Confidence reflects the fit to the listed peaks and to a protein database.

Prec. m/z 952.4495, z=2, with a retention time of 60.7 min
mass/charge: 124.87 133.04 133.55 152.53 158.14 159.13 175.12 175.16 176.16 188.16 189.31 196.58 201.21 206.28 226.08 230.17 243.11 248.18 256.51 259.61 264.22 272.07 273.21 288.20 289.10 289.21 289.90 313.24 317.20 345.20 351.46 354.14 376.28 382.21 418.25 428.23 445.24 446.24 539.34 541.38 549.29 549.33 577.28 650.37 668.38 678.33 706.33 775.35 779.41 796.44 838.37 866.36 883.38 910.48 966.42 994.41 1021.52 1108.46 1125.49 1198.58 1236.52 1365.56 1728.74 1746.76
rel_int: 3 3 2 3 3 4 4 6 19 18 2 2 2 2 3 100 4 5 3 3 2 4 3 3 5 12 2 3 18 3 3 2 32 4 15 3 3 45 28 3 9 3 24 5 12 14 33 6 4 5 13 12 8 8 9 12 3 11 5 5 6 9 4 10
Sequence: [+229.1629]-SEMEC[+57.0215]QNQEYK[+229.1629]
Estimated probability: 99%
Error: -0.7 ppm | Bond coverage: 10 of 10 | Species: Homo sapiens | Precursor neutral mass: 1902.884 Da | Stretches of unproven order: none
Fragment ions:
- whole tag, 230.17
- b2, 446.24
- b4, 706.33
- y1, 376.28
- y2, 539.34
- b3, 577.28
- b1, 317.20
- a2, 418.25
- a4, 678.33
- a5, 838.37
- y3, 668.38
- b6, 994.41
- b5, 866.36
- a1, 289.21
- b7, 1108.46
- b9, 1365.56
- a3, 549.29
- a6, 966.42
- y5, 910.48
- b8, 1236.52
- y3-H2O, 650.37
- y7, 1198.58
- int(C[+57.0215]Q), 289.10
- y4, 796.44
- y4-NH3, 779.41
- int(QN), 243.11
- b2-H2O, 428.23
- y6-NH3, 1021.52
- imm(C(cam)), 133.04

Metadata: Sample source (organism): Homo sapiens. Recorded for this sample: strain: KKU-213; material: biliary tract cancer cells; extract: whole proteome. Enzyme used for proteolysis: trypsin. Data were collected on Q Exactive.